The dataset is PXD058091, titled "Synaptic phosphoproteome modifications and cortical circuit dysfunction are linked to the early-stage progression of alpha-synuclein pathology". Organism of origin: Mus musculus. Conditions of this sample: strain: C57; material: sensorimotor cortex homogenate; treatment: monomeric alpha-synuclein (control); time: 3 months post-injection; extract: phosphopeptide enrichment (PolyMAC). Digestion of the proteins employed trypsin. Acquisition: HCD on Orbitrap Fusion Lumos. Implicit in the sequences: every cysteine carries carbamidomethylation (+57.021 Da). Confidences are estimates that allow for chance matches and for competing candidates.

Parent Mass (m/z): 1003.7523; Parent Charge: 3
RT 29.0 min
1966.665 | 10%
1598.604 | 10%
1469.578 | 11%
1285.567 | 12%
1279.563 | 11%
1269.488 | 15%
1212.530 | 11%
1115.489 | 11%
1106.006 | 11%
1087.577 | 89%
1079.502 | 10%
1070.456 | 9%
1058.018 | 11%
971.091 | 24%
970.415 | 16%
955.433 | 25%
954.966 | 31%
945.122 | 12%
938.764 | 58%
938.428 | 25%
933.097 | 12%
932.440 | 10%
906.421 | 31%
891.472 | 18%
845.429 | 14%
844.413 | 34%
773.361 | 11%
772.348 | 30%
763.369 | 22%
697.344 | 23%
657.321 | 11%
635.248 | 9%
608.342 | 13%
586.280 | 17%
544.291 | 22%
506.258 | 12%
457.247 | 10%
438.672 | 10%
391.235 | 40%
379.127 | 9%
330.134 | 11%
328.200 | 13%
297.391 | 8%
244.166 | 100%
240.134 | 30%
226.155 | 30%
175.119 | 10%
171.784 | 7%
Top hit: KGAAEEADS(ph)EDS(ph)DAEEKPVKQEDFPK (very high)
PTMs: phosphorylation on S9 and phosphorylation on S12; Elemental formula: C119H187N31O56P2; Mass error: +4.6 ppm; Share of listed intensity explained: 52%; Bonds covered: 12 of 25; Protein: Tuftelin-interacting protein 11 (Tfip11, Q9ERA6); Residues: 88-113; Protein's organism: Mus musculus; Observed mass: 3008.235 Da; Order not fixed by the main ion series: K1-A4, S9-E16, P18-V19, Q21-E22, P25-K26
Matched peaks:
m/z 226.155: y2-H2O+
m/z 240.134: b3-NH3+
m/z 244.166: y2+
m/z 328.200: b4+
m/z 391.235: y3+
m/z 457.247: b5+
m/z 506.258: y4+
m/z 544.291: y9++
m/z 586.280: b6+
m/z 608.342: y10++
m/z 657.321: b7+
m/z 763.369: y6+
m/z 772.348: b8+
m/z 891.472: y7+
m/z 970.415: b10-H3PO4+
m/z 971.091: precursor-H3PO4+++
m/z 1070.456: y18-H3PO4++
m/z 1087.577: y9+